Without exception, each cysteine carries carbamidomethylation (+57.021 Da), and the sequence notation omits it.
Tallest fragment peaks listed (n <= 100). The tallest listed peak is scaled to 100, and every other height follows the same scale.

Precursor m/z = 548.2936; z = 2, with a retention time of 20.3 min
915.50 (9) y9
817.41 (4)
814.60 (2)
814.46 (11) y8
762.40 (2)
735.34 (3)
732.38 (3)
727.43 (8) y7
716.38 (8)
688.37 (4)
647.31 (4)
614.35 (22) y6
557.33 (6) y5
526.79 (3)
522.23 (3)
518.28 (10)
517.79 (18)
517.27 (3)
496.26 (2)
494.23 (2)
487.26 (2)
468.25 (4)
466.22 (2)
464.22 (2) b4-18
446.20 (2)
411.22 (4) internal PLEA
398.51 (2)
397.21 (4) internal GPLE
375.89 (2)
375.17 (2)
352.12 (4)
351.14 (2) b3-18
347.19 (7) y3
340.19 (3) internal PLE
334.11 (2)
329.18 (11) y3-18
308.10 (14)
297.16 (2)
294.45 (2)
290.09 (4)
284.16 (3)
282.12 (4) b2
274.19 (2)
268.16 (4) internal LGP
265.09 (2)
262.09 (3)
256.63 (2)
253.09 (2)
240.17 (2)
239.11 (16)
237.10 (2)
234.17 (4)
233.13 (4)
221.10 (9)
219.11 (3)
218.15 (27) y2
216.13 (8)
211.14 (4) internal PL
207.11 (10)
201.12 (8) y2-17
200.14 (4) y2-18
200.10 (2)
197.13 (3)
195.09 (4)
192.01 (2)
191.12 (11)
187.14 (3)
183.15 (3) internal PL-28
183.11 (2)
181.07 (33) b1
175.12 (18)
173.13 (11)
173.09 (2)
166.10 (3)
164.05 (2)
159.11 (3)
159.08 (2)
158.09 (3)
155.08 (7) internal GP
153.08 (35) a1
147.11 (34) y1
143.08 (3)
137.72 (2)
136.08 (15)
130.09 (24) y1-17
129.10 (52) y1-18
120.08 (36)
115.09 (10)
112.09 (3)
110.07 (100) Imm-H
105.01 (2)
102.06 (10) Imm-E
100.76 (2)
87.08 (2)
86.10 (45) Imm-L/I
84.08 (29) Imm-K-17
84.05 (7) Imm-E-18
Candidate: (carb)-HTSLGPLEAK
Estimated confidence: 0.99
Competing matches: -
PTMs: carbamylation on the N-terminus | Theoretical neutral mass: 1094.5720 Da | Error: +0.6 ppm | Matched intensity: 61% | Cleavages seen: 8 of 9 | From protein: Complement component C8 alpha chain (C8A, P07357) | Location: 470-479 | Organism: Homo sapiens | Observed mass: 1094.573 Da

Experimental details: In terms of species, the sample is from Homo sapiens. Conditions of this sample: material: lung tissue; clinical group: adjacent non-tumor lung; method: label-free LC-MS/MS, Q Exactive, basic reversed-phase fractionation; fraction: bRPLC fraction 07. The enzyme used for digestion was trypsin. These are HCD spectra.